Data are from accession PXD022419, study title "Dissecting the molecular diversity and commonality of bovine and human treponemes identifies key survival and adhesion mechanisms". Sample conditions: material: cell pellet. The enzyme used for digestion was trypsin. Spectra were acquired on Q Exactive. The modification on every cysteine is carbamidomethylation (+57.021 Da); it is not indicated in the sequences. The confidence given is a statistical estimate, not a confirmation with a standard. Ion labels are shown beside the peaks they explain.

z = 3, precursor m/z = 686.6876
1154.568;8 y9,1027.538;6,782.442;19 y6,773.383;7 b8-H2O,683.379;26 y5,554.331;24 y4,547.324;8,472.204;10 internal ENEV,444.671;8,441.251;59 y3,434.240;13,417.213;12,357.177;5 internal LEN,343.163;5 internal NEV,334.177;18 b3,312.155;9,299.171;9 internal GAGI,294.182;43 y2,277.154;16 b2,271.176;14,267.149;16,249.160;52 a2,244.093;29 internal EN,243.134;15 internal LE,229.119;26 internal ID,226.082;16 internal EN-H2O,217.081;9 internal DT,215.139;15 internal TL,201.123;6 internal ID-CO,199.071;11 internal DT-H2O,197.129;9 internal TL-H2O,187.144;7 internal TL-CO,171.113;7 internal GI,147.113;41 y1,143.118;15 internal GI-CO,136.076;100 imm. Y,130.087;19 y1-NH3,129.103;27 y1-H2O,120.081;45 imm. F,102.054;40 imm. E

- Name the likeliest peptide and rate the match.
  1. LYGAGIDTLENEVEIFFK	confident

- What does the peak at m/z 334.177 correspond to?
  The ion b3 gives the peak at m/z 334.177; it corresponds to the first 3 residues (LYG), charge 1+.

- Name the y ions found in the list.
  y1, y2, y3, y4, y5, y6 and y9.

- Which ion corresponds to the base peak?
  Identity of m/z 136.076: imm. Y - the immonium ion of tyrosine.